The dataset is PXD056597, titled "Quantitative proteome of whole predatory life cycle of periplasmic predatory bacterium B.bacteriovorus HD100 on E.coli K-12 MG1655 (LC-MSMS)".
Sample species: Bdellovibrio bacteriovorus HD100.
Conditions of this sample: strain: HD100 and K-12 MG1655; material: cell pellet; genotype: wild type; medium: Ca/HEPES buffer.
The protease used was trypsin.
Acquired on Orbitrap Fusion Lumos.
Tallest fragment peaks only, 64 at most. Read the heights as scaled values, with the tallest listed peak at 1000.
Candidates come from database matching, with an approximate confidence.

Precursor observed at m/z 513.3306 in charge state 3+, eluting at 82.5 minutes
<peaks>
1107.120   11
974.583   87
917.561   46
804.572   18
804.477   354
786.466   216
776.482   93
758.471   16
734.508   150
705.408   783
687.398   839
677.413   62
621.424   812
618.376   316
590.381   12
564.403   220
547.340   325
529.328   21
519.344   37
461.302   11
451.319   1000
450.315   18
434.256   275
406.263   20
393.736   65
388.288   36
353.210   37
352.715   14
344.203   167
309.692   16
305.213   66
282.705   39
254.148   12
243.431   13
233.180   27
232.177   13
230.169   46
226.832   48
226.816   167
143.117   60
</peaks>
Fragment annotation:
y1 451.32
y2 564.40
y2^2+ 282.71
y3 621.42
y4 734.51
b1 434.26
b2 547.34
b3 618.38
b4 705.41
b5 804.48
b6 917.56
b7 974.58
b2-18 529.33
b4-18 687.40
b5-18 786.47
a1 406.26
a2 519.34
a3 590.38
a4 677.41
a5 776.48
cleaved tag 305.21
Candidate sequences:
* (tmtpro)-EIASVLGIK(tmtpro) (99%)
Chemical formula: C58[13C]14H126N12[15N]4O19 | Precursor error: -2.4 ppm | Intensity explained: 88% | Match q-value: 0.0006 | Species: Bdellovibrio bacteriovorus | Observed mass: 1536.970 Da